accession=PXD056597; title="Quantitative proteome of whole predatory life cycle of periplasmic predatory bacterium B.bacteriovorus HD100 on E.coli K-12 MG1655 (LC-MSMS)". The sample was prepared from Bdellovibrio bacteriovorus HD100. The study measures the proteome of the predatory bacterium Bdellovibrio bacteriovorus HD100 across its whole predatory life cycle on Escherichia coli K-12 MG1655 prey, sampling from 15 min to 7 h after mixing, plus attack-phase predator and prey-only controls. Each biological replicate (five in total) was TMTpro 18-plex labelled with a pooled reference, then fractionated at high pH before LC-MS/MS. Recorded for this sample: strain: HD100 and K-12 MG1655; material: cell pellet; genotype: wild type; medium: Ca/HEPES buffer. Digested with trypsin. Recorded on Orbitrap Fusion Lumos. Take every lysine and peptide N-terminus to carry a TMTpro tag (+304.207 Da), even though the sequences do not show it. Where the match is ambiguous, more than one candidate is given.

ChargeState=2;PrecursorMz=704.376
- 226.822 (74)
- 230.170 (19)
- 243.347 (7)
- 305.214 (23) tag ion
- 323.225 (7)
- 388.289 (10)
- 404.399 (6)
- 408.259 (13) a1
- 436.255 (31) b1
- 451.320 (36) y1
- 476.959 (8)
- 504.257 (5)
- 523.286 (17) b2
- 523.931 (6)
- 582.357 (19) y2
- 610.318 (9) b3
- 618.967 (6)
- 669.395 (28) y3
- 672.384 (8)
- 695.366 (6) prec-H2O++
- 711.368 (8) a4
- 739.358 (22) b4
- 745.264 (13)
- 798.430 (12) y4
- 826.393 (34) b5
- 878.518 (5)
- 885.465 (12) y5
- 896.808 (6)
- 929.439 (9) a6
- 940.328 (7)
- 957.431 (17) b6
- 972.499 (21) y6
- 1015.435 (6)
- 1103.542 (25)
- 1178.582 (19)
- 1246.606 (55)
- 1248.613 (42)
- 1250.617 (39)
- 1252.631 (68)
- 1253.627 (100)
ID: MSSESMK
Confidence: 0.99
Mods: only the fixed ones; Intensity explained: 37%; Bond coverage: 6 of 6; Source protein: Methyl accepting chemotaxis protein (tsr, Q6MMZ7); Precursor neutral mass: 1406.737 Da; Stretches of unproven order: none